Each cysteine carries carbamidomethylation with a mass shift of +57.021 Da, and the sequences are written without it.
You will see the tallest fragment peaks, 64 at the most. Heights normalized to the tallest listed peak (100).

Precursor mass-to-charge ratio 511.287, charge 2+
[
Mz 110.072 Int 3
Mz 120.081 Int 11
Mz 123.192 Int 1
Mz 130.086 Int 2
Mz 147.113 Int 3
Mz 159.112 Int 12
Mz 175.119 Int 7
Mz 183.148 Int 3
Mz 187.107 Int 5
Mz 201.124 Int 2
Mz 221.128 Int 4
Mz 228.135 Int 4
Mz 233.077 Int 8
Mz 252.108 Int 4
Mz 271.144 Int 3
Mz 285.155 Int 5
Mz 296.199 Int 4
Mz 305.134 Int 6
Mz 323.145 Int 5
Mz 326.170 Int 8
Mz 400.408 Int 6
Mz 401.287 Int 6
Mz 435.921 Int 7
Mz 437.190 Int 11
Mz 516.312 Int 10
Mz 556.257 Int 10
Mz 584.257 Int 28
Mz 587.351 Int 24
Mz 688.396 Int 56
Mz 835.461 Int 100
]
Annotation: 175.119: y1; 401.287: y3; 516.312: y4; 587.351: y5; 688.396: y6; 835.461: y7; 187.107: b2; 159.112: a2; 120.081: imm. F
Proposed sequence: SVFTADLLR
Confidence: 0.99
Modifications: none
Formula: C46H76N12O14
Calculated monoisotopic mass: 1020.5604 Da
Intensity explained: 65%
Cleavages seen: 6 of 8
Protein: NAD(P)-binding domain-containing protein (CHLRE_13g578650v5, A0A2K3D072)
Position in protein: 223-231
Protein's organism: Chlamydomonas reinhardtii
Order not fixed by the main ion series: S1-V2

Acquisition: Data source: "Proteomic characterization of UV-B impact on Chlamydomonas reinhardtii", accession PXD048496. Sample origin: Chlamydomonas reinhardtii. Cells disrupted with glass beads; membrane-enriched pellet solubilized in SDS/Laemmli, stacked in NuPAGE gel, in-gel trypsin digestion; nanoLC-MS/MS on a C18 column with 120-min gradient, Q Exactive HF, label-free. The sample: material: cells, membrane-enriched pellet; treatment: control (UV-B blocked); time: 16 h; medium: High Salt Medium. The proteins were cleaved with trypsin. Instrument = Q Exactive HF.